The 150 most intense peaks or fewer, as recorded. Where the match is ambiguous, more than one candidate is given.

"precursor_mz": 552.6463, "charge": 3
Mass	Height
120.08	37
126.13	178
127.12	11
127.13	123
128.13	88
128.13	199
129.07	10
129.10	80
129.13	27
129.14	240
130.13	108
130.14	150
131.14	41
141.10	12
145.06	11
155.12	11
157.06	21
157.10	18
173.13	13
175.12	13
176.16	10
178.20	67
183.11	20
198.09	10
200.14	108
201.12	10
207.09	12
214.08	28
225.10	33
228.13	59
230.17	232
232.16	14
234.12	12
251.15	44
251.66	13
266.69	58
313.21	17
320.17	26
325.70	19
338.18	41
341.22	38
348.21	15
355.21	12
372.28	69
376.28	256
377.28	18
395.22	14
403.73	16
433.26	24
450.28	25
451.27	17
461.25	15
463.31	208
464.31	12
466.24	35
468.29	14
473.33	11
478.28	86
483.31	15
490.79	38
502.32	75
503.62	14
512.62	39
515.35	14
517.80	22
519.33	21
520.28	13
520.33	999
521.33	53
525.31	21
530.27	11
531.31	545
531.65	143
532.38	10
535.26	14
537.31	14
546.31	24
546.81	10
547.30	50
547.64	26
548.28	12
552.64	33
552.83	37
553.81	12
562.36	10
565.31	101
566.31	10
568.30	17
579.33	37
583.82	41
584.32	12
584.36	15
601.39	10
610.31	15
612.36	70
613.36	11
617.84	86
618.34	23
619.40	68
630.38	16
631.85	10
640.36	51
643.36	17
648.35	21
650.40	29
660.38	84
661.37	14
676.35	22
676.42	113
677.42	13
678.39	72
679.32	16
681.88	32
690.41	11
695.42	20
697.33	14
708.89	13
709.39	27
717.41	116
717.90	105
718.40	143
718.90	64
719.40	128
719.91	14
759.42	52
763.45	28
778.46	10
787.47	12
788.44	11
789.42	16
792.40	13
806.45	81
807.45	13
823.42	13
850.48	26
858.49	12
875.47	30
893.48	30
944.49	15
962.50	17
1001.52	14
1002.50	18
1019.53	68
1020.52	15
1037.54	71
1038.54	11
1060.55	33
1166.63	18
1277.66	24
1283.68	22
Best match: NLLHSLQSSGVGSK(tmt)
Confidence: very high
Molecular formula: C68[13C]4H123N20[15N]O23
Explained intensity: 62%
Cleavages seen: 12 of 13
Protein match: Stalled ribosome sensor GCN1 (Gcn1, E9PVA8)
Protein's organism: Mus musculus
Observed mass: 1654.917 Da
Order taken from the database: N1-L2
Peak identities: [(520.33, "y3"), (376.28, "y1"), (129.14, "reporter ion"), (230.17, "tag ion"), (463.31, "y2"), (128.13, "reporter ion"), (126.13, "reporter ion"), (130.14, "reporter ion"), (127.13, "reporter ion"), (676.42, "y5"), (130.13, "reporter ion"), (200.14, "a2"), (565.31, "b5"), (128.13, "reporter ion"), (478.28, "b4"), (660.38, "b6-18"), (806.45, "b7"), (129.10, "int(GV-28)"), (502.32, "y3-18"), (678.39, "b6"), (1037.54, "b10"), (619.40, "y4"), (1019.53, "b10-18"), (228.13, "b2"), (521.33, "y3 isotope"), (547.30, "b5-18"), (251.15, "int(LH)"), (131.14, "reporter ion"), (338.18, "int(LHS)"), (341.22, "b3"), (466.24, "int(HSLQ)"), (552.64, "precursor^3"), (225.10, "int(HS)"), (875.47, "b8-18"), (893.48, "b8"), (650.40, "a6"), (763.45, "y6"), (129.13, "reporter ion"), (850.48, "y7"), (320.17, "int(LHS-18)"), (450.28, "a4"), (183.11, "int(SL-18)"), (157.10, "int(GV)"), (377.28, "y1 isotope"), (451.27, "int(LLHS)"), (962.50, "b9-18"), (403.73, "b7^2"), (789.42, "b7-17"), (1020.52, "b10-18 isotope"), (461.25, "b4-17"), (537.31, "y9-18^2"), (661.37, "b6-17"), (395.22, "b7-17^2"), (232.16, "y2^2"), (807.45, "b7 isotope"), (251.66, "y3-18^2"), (677.42, "y5 isotope"), (173.13, "int(SL-28)"), (548.28, "b5-17"), (207.09, "int(HS-18)"), (464.31, "y2 isotope"), (788.44, "b7-18"), (127.12, "reporter ion"), (1038.54, "b10 isotope"), (145.06, "int(SG)"), (201.12, "int(SL)"), (601.39, "y4-18"), (566.31, "b5 isotope"), (778.46, "a7")]

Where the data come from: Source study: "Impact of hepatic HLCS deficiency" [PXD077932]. Source species: Mus musculus. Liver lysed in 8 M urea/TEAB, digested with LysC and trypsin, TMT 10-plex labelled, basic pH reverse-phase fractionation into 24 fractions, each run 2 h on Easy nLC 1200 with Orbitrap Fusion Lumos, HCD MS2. Sample conditions: run type: fraction series; material: liver; genotype: Hlcs floxed; time: 24 h fasted; tmt mix: eGFP-injected control and iCre-injected Hlcs liver knockout; fraction: 5. Protease used: trypsin. For these measurements the instrument was Orbitrap Fusion Lumos and fragmentation was done by HCD.